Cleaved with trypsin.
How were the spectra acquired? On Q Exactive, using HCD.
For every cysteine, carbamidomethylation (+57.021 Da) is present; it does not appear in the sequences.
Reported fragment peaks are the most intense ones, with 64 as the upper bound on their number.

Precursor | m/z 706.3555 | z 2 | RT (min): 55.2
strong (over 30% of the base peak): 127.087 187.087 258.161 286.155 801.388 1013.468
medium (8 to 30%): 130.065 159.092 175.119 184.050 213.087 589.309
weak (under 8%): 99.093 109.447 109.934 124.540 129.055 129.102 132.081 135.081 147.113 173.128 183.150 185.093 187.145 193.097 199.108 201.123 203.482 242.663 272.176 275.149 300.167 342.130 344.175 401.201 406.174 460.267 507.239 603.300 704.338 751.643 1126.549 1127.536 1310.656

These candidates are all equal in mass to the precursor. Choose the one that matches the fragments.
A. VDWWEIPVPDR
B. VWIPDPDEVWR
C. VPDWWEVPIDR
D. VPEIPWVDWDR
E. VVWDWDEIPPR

Answer: B

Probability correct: 99%
Interpreted peaks: [(175.119, "y1"), (460.267, "y3"), (589.309, "y4"), (704.338, "y5"), (801.388, "y6"), (401.201, "y6^2"), (1013.468, "y8"), (507.239, "y8^2"), (1126.549, "y9"), (286.155, "b2"), (344.175, "y2-17"), (258.161, "a2"), (185.093, "internal-PD-28"), (213.087, "internal-PD"), (342.130, "internal-PDE"), (159.092, "imm. W")]